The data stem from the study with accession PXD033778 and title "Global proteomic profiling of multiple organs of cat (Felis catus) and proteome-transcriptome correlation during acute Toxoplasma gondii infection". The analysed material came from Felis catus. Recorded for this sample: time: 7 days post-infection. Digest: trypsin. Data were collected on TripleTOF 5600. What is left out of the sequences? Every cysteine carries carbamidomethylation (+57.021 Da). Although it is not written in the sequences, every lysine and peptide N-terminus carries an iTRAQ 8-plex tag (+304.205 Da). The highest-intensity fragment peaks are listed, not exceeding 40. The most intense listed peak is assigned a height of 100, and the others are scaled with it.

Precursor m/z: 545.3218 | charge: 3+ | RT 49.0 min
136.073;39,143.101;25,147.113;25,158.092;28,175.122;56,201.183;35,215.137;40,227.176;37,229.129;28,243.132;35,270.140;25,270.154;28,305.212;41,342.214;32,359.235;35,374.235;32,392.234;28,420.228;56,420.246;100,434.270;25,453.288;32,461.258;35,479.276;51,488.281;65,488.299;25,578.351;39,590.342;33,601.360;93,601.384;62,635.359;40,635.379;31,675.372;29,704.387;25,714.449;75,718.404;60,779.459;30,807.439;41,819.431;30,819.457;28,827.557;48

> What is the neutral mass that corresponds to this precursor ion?
1632.944 Da, where the mass equals 3 times (m/z − 1.00728).

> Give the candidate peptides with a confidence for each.
SSVGTALLLELAR, very strong

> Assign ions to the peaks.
[(158.092, "y1-17"), (175.122, "y1"), (215.137, "internal LE-28"), (227.176, "internal LL"), (229.129, "y2-17"), (243.132, "internal LE"), (305.212, "whole tag"), (342.214, "y3-17"), (359.235, "y3"), (461.258, "b2-18"), (479.276, "b2"), (488.281, "y4"), (578.351, "b3"), (601.360, "y5"), (635.359, "b4"), (714.449, "y6"), (718.404, "b5-18"), (779.459, "a6"), (807.439, "b6")]

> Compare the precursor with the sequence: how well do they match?
Expected m/z 545.3312; deviation -17.2 ppm.